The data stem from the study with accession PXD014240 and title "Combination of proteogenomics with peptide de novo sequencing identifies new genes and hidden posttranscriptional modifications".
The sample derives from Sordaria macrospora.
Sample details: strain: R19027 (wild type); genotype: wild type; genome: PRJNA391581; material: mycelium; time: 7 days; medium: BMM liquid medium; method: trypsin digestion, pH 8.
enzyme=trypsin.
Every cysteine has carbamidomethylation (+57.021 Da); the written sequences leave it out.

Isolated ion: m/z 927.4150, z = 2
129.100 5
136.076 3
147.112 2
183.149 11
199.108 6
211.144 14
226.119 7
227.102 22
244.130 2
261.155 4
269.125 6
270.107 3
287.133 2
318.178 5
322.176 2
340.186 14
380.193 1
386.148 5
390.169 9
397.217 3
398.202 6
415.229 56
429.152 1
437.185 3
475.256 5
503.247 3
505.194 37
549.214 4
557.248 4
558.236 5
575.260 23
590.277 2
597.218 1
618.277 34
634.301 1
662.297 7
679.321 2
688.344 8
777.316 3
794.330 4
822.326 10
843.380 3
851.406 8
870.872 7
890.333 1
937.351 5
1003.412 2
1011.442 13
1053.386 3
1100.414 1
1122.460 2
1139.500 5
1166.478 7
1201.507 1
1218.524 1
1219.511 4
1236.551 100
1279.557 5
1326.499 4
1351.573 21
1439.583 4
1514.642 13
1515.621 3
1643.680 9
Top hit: LPEYDPQCYLCPGNK
Match probability: 0.99
Modified residues: only the fixed ones
Chemical formula: C81H120N20O26S2
Theoretical neutral mass: 1852.8124 Da
Precursor error: +1.6 ppm
Explained intensity: 92%
Backbone bonds with an ion: 14 of 14
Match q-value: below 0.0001
From protein: Galactose-1-phosphate uridylyltransferase (SMACR_01148, A0A8S8ZRW1)
Protein positions: 45-59
Fragment ions:
y10: 1236.551
y4: 415.229
int PEYD: 505.194
b5: 618.277
y5: 575.260
int PE: 227.102
y11: 1351.573
b3: 340.186
b2: 211.144
y12: 1514.642
y8: 1011.442
a2: 183.149
int PQCYLC: 822.326
y13: 1643.680
int PEY: 390.169
y7: 851.406
y6: 688.344
y14++: 870.872
b9: 1166.478
int PQCYL: 662.297
int PQ: 226.119
int PE-CO: 199.108
int PGN: 269.125
y4-NH3: 398.202
a4: 475.256
y5-NH3: 558.236
b10: 1279.557
y3: 318.178
int PQC: 386.148
y9: 1139.500
y10-NH3: 1219.511
b11: 1439.583
int PQCY: 549.214
y2: 261.155
b4: 503.247
int CYL: 437.185
y4-H2O: 397.217
b7: 843.380
imm(Y): 136.076
b3-H2O: 322.176
y1: 147.112
b8: 1003.412
y2-NH3: 244.130
a5: 590.277
y9-NH3: 1122.460
int CYLC: 597.218
int CPGN: 429.152